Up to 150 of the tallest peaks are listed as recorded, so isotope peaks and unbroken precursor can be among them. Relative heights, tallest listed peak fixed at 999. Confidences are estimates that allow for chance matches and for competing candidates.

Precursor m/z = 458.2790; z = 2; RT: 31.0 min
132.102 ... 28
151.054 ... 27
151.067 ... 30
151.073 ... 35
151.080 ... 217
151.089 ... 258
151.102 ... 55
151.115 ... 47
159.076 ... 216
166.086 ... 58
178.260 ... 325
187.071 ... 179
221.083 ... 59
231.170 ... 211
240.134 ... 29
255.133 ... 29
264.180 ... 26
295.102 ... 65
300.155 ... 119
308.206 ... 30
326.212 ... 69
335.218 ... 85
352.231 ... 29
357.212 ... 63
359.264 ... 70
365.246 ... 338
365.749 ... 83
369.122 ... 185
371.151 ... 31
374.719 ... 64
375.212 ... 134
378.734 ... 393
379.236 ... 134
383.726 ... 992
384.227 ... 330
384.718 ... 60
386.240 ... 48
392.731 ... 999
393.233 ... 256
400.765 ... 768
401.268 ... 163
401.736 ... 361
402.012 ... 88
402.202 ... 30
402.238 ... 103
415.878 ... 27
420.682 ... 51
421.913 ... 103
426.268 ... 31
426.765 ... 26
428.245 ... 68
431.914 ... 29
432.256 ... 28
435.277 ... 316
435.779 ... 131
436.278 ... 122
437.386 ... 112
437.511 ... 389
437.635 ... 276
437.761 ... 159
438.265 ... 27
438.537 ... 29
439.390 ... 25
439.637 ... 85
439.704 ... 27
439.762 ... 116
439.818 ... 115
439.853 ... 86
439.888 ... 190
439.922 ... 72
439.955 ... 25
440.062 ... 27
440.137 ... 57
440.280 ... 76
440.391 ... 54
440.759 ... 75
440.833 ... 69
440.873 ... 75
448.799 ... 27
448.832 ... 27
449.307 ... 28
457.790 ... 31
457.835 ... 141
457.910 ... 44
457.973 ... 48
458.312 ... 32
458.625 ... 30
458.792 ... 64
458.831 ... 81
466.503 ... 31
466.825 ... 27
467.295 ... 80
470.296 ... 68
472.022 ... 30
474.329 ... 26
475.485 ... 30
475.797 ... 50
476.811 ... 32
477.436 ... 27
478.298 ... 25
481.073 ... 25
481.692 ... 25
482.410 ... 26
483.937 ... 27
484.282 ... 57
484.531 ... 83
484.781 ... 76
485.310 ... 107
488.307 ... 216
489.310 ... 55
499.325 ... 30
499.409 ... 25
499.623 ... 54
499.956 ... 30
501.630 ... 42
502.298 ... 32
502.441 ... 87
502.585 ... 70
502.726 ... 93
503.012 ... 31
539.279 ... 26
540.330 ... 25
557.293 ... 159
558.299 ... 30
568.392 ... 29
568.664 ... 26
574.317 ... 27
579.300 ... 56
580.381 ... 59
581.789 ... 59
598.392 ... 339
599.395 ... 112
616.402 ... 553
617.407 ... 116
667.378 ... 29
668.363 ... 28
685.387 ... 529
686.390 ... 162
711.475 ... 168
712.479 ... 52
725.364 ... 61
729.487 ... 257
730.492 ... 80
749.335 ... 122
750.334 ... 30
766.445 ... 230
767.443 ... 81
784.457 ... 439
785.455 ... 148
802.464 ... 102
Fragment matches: 392.731 b7^2; 383.726 b7-H2O^2; 400.765 y7^2; 616.402 y5; 685.387 b6; 784.457 b7; 598.392 y5-H2O; 365.246 y6^2; 384.227 b7-H2O^2 M+1; 729.487 y6; 393.233 b7^2 M+1; 766.445 b7-H2O; 159.076 a2; 488.307 y4; 231.170 y2; 187.071 b2; 711.475 y6-H2O; 401.268 y7^2 M+1; 686.390 b6 M+1; 557.293 b5; 785.455 b7 M+1; 300.155 b3; 617.407 y5 M+1; 599.395 y5-H2O M+1; 485.310 KEKV internal; 365.749 y6^2 M+1; 767.443 b7-H2O M+1; 730.492 y6 M+1; 359.264 y3; 470.296 y4-H2O; 428.245 b4; 357.212 EKV internal; 489.310 y4 M+1; 712.479 y6-H2O M+1; 386.240 KEK internal; 558.299 b5 M+1; 499.325 LKEK internal; 667.378 b6-H2O; 668.363 b6-NH3; 132.102 y1; 539.279 b5-H2O
Interpretation: DALKEKVI
Assignment confidence: 0.99
Alternative assignments: nothing close
Intensity explained: 52%; Bonds covered: 7 of 7; Source protein: S-adenosylmethionine synthase isoform type-2 (MAT2A, P31153); Protein's organism: Homo sapiens; Observed mass: 914.543 Da

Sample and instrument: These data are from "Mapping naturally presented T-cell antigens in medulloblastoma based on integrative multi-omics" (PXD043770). The specimen is from Homo sapiens. The sample: material: brain tumor tissue; clinical group: medulloblastoma; extract: HLA class I immunoprecipitation (W6/32). Note that the peptides were measured with no protease digestion. Which instrument and fragmentation? Orbitrap Fusion Lumos and CID.